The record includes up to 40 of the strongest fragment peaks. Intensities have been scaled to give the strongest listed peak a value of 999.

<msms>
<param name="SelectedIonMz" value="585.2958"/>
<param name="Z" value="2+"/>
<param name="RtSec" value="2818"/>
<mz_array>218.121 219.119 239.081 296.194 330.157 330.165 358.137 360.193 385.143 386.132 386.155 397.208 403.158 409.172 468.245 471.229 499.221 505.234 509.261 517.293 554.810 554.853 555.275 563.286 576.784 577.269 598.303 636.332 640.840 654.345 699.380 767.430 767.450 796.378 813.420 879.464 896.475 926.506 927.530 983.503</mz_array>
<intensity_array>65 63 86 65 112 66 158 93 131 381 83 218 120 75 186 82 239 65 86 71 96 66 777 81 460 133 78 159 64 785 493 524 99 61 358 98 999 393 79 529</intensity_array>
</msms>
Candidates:
1) WSEIVSAYSK, 99%
Elemental formula: C54H80N12O17
Theoretical neutral mass: 1168.5764 Da
Error: +0.5 ppm
Matched intensity: 56%
Cleavages seen: 7 of 9
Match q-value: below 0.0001
Neutral mass: 1168.577 Da
Peak identities: internal SEI (330.17), y3+ (397.21), b3+ (403.16), internal SAYS (409.17), y4+ (468.25), y5+ (555.28), precursor-NH3++ (576.78), y6-H2O+ (636.33), y6+ (654.35), y7+ (767.43), y8+ (896.48), y9+ (983.50)

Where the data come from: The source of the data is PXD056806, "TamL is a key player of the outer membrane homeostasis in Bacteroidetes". The sample derives from Flavobacterium johnsoniae. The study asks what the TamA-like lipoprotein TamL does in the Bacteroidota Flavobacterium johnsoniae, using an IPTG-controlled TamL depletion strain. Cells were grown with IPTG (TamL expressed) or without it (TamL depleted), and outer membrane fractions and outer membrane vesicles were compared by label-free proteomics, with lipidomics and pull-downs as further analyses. Sample conditions: medium: CYE medium. Peptides were produced with trypsin as the protease. The data come from timsTOF Pro.